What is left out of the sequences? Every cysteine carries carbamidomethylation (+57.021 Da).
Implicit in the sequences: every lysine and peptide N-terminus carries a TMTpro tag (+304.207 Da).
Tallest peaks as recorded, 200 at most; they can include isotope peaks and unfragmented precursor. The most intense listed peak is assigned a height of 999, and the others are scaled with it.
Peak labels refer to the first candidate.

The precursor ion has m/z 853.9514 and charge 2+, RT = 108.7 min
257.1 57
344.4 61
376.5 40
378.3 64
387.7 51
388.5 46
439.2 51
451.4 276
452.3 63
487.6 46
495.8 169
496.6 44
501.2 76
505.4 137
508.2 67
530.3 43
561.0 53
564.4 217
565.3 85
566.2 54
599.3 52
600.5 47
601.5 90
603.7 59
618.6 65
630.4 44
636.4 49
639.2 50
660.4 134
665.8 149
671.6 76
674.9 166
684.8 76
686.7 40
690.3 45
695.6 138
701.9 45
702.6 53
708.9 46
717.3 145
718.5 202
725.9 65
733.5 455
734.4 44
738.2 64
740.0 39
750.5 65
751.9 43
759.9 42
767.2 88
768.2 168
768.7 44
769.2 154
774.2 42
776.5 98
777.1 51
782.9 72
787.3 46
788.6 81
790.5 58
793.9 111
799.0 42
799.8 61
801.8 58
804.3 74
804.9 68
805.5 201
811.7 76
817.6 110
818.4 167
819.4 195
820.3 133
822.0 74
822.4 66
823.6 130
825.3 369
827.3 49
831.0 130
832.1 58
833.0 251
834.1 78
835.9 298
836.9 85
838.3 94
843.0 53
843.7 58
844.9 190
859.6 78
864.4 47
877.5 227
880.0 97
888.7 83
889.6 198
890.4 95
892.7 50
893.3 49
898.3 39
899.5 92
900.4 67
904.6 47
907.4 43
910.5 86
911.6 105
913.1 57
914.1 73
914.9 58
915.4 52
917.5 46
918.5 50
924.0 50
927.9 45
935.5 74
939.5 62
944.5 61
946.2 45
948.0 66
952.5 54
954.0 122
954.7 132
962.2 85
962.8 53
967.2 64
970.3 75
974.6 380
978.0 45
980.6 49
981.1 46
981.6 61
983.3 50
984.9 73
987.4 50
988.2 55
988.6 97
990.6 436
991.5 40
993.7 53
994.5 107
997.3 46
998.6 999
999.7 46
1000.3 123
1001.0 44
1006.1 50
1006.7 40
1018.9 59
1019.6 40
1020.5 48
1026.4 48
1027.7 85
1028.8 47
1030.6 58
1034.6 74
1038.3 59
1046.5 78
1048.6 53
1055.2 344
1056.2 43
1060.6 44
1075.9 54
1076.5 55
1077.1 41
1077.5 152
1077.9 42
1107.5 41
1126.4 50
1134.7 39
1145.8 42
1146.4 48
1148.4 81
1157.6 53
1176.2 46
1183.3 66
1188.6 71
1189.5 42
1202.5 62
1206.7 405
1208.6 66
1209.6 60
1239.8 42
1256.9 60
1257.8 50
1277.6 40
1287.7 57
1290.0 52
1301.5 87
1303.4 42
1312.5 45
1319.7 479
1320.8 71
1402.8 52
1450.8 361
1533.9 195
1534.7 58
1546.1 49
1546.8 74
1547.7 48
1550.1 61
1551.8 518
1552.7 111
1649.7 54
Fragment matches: y2 at 257.1; a1 at 378.3; y4 at 501.2; b2 at 505.4; y5 at 630.4; y6 at 717.3; b4 at 733.5; b4 isotope at 734.4; parent-H2O++ at 844.9; b6-H2O at 859.6; b6 at 877.5; y9 at 974.6; b7 at 990.6; b7 isotope at 991.5; b8 at 1077.5; y11 at 1202.5; b9 at 1206.7; b10 at 1319.7; b10 isotope at 1320.8; b11 at 1450.8; b12-H2O at 1533.9; b12-H2O isotope at 1534.7; b12 at 1551.8; b12 isotope at 1552.7
ID: TVLDSGISELMTH, probability 0.99
Modified residues: only the fixed ones
Molecular formula: C67[13C]7H124N16[15N]2O25S
Calculated mass: 1705.8881 Da
Mass error: +0.1 ppm
Share of listed intensity explained: 25%
Cleavages seen: 9 of 12
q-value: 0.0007
Measured neutral mass: 1705.888 Da
Order not shown by the fragments: T1-V2, L3-D4, S5-G6

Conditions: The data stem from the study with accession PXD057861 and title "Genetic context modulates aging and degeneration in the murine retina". The sample was prepared from Mus musculus. Sample conditions: material: retina; mixed conditions: nine mouse strains at 4, 12 and 18 months, both sexes, plus pooled carrier channel. The peptides result from digestion with trypsin. Tandem mass spectra were obtained on Orbitrap Eclipse by means of CID fragmentation. The fragment scans are low resolution (about ±0.5 m/z).